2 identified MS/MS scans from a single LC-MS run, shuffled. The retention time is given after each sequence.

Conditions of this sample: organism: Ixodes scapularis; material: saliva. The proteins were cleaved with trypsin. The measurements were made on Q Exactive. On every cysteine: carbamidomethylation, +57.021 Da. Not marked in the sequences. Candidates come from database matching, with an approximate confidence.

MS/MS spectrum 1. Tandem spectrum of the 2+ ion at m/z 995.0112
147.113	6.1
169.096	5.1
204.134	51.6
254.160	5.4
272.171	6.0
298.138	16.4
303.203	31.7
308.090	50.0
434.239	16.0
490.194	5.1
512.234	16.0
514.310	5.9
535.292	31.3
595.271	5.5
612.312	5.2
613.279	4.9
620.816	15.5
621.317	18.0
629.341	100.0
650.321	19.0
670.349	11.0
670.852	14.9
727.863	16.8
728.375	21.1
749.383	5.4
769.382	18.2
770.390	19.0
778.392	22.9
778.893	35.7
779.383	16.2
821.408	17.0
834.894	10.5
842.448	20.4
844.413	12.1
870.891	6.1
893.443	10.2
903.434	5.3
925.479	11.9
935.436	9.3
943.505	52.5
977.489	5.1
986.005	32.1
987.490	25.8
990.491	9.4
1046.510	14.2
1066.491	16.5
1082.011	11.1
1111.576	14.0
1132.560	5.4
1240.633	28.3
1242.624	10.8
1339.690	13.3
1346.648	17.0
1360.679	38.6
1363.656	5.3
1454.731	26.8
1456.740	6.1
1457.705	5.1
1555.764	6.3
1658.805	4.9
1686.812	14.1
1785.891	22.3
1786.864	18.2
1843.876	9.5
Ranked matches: {"RPFLN(deam)GGVTPAEVDTMVGK": 0.99}
Ion assignments: 147.113 y1 | 169.096 int PA | 204.134 y2 | 254.160 b2 | 298.138 int PAE | 303.203 y3 | 434.239 y4 | 512.234 int PAEVD | 514.310 b4 | 535.292 y5 | 612.312 b5-NH3 | 613.279 int PAEVDT | 620.816 b12(2+) | 621.317 b12(2+) isotope | 629.341 b5 | 650.321 y6 | 670.349 b13(2+) | 670.852 b13(2+) isotope | 727.863 b14(2+) | 749.383 y7 | 769.382 b15-H2O(2+) | 778.392 b15(2+) | 778.893 b15(2+) isotope | 834.894 b16-H2O(2+) | 842.448 b8 | 893.443 b17(2+) | 925.479 b9-H2O | 943.505 b9 | 986.005 p-H2O(2+) | 1046.510 y10 | 1111.576 b11 | 1240.633 b12 | 1339.690 b13 | 1360.679 y14 | 1454.731 b14 | 1457.705 y15-H2O | 1555.764 b15 | 1686.812 b16 | 1785.891 b17
Retention time: 78.7 min

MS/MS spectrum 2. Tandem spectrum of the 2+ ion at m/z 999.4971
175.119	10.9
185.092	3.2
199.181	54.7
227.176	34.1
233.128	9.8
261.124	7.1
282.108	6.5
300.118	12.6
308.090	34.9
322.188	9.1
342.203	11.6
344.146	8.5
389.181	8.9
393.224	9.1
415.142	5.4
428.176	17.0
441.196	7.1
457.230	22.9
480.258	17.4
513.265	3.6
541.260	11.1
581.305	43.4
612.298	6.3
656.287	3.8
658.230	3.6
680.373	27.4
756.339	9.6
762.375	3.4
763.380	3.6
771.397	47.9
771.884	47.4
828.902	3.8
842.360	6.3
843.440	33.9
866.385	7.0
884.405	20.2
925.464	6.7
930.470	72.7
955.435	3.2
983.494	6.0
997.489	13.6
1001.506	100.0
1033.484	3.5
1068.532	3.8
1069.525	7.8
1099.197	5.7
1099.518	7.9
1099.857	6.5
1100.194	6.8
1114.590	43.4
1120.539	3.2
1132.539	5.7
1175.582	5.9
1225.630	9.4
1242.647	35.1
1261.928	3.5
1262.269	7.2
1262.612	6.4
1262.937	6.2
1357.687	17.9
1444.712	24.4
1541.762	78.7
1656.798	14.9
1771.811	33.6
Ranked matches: {"IIDDPSDQLASYVTSAFR": 0.99}
Ion assignments: 175.119 y1 | 185.092 int PS | 199.181 a2 | 227.176 b2 | 282.108 int DPS-H2O | 300.118 int DPS | 322.188 y2 | 342.203 b3 | 344.146 int IDD | 393.224 y3 | 428.176 int PSDQ | 441.196 int IDDP | 457.230 b4 | 480.258 y4 | 541.260 int PSDQL | 581.305 y5 | 612.298 int PSDQLA | 680.373 y6 | 756.339 b7 | 762.375 y14-H2O(2+) | 828.902 y15(2+) | 843.440 y7 | 866.385 b8-H2O | 884.405 b8 | 930.470 y8 | 983.494 y9-H2O | 997.489 b9 | 1001.506 y9 | 1068.532 b10 | 1114.590 y10 | 1225.630 y11-NH3 | 1242.647 y11 | 1357.687 y12 | 1444.712 y13 | 1541.762 y14 | 1656.798 y15 | 1771.811 y16
Retention time: 106.1 min